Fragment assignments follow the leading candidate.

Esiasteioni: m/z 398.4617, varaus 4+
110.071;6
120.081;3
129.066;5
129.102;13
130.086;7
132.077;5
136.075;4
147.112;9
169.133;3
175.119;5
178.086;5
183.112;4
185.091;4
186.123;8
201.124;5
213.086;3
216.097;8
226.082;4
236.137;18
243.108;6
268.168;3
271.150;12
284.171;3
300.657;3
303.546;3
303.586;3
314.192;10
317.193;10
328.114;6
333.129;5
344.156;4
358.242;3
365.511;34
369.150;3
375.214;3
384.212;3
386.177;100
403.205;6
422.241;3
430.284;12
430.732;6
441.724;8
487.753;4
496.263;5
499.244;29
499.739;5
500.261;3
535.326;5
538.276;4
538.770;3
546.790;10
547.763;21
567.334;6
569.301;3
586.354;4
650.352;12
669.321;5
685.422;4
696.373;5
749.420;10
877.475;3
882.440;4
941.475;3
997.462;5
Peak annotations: y(1) +K at 147.11, y(3) +M(ox)K at 422.24, y(4) +L at 535.33, y(4)(2+) at 268.17, y(5) +D at 650.35, y(6) +V at 749.42, y(6)(2+) at 375.21, y(7) +Q at 877.48, y(8)(2+) +N at 496.26, y(9)(2+) +T at 546.79, b(2) +RN at 271.15, b(3) +D at 386.18, b(5)(2+) +IT at 300.66, b(8) +NQV at 941.48, y(1)-18 at 129.10, y(1)-17 at 130.09, y(3)-64 at 358.24, y(5)-64 at 586.35, y(6)-64 at 685.42, y(7)-17(2+) at 430.73, y(8)-17(2+) at 487.75, y(9)-17(2+) at 538.28, b(3)-17 at 369.15, internal TNQ at 344.16
Potential peptides:
* RNDITNQVDLM(ox)KK, 0.99
PTMs: oxidation on M11 | Calculated mass: 1589.8195 Da | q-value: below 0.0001 | Species: Bos taurus | Precursor neutral mass: 1589.818 Da | Residues the ladder does not order: R1-N2, M11-K12
Likely also present: VPDDAEHLAAR, 3+, precursor 398.54. Ions: y(1) at 175.12, y(3) at 317.19, y(5) at 567.33, y(6) at 696.37, y(8) at 882.44, y(9) at 997.46

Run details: Sample origin: Bos taurus. Recorded for this sample: strain: German Holstein; material: kidney cortex and medulla; medium: total mixed ration, 15% crude protein. The protein sample was treated with trypsin for digestion. Which instrument? Q Exactive HF.